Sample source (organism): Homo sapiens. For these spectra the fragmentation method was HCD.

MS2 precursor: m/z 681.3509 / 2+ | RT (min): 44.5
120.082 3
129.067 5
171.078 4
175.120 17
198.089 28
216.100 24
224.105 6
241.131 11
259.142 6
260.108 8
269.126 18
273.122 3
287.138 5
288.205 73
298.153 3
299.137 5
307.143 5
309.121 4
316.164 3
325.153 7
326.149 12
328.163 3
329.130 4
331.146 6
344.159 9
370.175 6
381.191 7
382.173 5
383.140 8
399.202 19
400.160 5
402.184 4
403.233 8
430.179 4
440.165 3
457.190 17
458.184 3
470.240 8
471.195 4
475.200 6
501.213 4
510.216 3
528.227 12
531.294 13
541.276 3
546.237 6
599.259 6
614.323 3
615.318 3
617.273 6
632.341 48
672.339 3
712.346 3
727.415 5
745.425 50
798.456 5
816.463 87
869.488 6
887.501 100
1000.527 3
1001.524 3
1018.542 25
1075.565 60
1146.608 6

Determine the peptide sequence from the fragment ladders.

Given a precursor m/z of 681.3509 and a charge of 2+, the neutral mass equals 1360.687 Da.

y ladder (C-terminus first), start = water + proton (19.018):
y1 175.120: +156.102 = R
y2 288.205: +113.085 = L/I
y3 403.233: +115.028 = D
y4 531.294: +128.061 = Q
y5 632.341: +101.047 = T
y6 745.425: +113.084 = L/I
y7 816.463: +71.038 = A
y8 887.501: +71.038 = A
y9 1018.542: +131.041 = M
y10 1075.565: +57.023 = G
y11 1146.608: +71.043 = A
Intact peptide (MH+) less the final y ion: 215.09 = a gap consistent with N + T, or Q + S

Beginning at a proton (1.007), read the b ions from the N-terminus:
b ion 129.067: +128.060 = a gap consistent with Q, or A + G
b ion 216.100: +87.033 = S
b ion 287.138: +71.038 = A
b ion 344.159: +57.021 = G
b ion 475.200: +131.041 = M
b ion 546.237: +71.037 = A
b ion 617.273: +71.036 = A

That gives <gap 128.060>SAGMAALTQDLR; these steps do not settle the rest. Each L may be isoleucine.

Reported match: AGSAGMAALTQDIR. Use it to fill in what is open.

128.060 = AG (calculated 128.059)
Total: 1360.677 Da calculated, 1360.687 Da from the precursor.

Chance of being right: 0.99
Peak labels: 129.067 is b2; 175.120 is y1; 198.089 is b3-H2O; 216.100 is b3; 259.142 is a4; 260.108 is int(AGM); 269.126 is b4-H2O; 273.122 is int(GSAG); 287.138 is b4; 288.205 is y2; 316.164 is a5; 326.149 is b5-H2O; 331.146 is int(AGMA); 344.159 is b5; 403.233 is y3; 457.190 is b6-H2O; 475.200 is b6; 528.227 is b7-H2O; 531.294 is y4; 546.237 is b7; 599.259 is b8-H2O; 615.318 is y5-NH3; 617.273 is b8; 632.341 is y5; 672.339 is precursor-H2O²⁺; 712.346 is b9-H2O; 727.415 is y6-H2O; 745.425 is y6; 798.456 is y7-H2O; 816.463 is y7; 869.488 is y8-H2O; 887.501 is y8; 1000.527 is y9-H2O; 1001.524 is y9-NH3; 1018.542 is y9; 1075.565 is y10; 1146.608 is y11